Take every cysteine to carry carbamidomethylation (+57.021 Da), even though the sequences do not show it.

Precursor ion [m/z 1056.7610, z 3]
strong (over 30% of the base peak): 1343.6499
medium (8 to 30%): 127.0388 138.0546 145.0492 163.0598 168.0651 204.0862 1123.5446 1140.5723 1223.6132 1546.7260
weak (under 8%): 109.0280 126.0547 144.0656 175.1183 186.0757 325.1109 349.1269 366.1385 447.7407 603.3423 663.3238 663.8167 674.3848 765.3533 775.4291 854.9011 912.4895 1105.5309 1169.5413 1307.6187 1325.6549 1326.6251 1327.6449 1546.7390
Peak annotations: y1 +R at 175.1183, y5 at 603.3423, y6 +A at 674.3848, y7 +T at 775.4291, y8 +H at 912.4895, y8-H2O++ at 447.7407, b3-NH3 at 349.1269, HexNAc fragment oxonium at 138.0546, HexNAc fragment oxonium at 144.0656, HexNAc-2H2O oxonium at 168.0651, HexNAc-H2O oxonium at 186.0757, HexNAc oxonium at 204.0862, HexHexNAc oxonium at 366.1385, Y3++ at 854.9011, Y0 at 1140.5723, Y1 at 1343.6499, Y2 at 1546.7390
Putative peptide: NN[Glycan:HexNAc2Hex10]HTASILDR picked at isotope +1
ID confidence: very likely
Chemical formula: C122H203N19O77
Backbone bonds with an ion: 5 of 9
Order not fixed by the main ion series: S6-D9

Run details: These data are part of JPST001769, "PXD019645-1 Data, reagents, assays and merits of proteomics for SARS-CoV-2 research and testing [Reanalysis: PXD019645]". Enzyme used for proteolysis: trypsin. Measured on Orbitrap Fusion Lumos.